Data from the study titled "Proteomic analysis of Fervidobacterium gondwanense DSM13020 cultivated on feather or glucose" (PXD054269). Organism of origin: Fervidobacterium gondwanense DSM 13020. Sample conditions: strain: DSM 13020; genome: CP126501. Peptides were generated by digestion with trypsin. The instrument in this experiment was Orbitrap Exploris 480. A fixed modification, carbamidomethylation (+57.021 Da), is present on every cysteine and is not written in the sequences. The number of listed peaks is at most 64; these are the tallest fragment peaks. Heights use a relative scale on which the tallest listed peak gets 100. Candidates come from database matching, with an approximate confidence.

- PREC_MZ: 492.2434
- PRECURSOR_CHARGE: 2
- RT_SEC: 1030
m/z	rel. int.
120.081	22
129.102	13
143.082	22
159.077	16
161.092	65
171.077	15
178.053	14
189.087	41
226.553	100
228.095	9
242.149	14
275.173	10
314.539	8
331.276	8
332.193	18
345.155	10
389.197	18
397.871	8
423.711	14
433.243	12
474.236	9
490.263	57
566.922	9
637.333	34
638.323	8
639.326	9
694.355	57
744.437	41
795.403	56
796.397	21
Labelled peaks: 275.173 (y3+), 332.193 (y4+), 433.243 (y5+), 490.263 (y6+), 637.333 (y7+), 694.355 (y8+), 795.403 (y9+), 189.087 (b2+), 129.102 (y1-H2O+), 389.197 (y9-H2O++), 171.077 (b2-H2O+), 161.092 (a2+), 159.077 (int TG), 120.081 (Imm-F)
Assignment: TSTGFGTGGAK 99%
Modified residues: none
Chemical formula: C41H66N12O16
Calculated mass: 982.4720 Da
Cleavages seen: 7 of 10
Precursor neutral mass: 982.472 Da
Order taken from the database: T1-S2, G9-K11